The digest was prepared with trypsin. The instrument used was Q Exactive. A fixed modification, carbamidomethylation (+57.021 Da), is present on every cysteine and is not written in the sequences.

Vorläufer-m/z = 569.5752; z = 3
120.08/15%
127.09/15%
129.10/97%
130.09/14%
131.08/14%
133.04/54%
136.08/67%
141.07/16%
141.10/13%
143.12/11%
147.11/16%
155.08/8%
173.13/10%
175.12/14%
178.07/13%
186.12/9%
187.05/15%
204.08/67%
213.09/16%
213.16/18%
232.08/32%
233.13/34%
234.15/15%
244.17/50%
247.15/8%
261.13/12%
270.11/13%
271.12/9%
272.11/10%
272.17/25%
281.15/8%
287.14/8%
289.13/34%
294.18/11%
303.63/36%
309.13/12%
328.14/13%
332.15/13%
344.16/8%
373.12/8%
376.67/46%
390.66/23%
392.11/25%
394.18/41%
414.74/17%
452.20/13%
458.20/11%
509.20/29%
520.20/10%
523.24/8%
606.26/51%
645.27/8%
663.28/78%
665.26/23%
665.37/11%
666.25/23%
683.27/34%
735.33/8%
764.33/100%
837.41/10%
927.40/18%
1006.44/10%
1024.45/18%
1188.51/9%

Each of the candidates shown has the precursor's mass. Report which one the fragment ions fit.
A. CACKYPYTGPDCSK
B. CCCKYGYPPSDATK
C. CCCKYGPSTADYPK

A, namely CACKYPYTGPDCSK. Ion matches (b and y): 16 for A, 1 for B and 2 for C.

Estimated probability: 0.99
Fragment ions: int GP-28 127.09 | y1-18 129.10 | y1-17 130.09 | a1 133.04 | immonium Y 136.08 | y1 147.11 | int GP 155.08 | a2 204.08 | int PD 213.09 | b2 232.08 | int YP-28 233.13 | y2 234.15 | int YP 261.13 | int GPD 270.11 | int CK 289.13 | y5^2 303.63 | y6^2 332.15 | int PDC 373.12 | b6^2 390.66 | b3 392.11 | y3 394.18 | int CKY 452.20 | y4 509.20 | b4 520.20 | int ACKY 523.24 | y5 606.26 | y6-18 645.27 | y6 663.28 | b5-18 665.26 | b5-17 666.25 | b5 683.27 | y7 764.33 | y8 927.40 | y9-18 1006.44 | y9 1024.45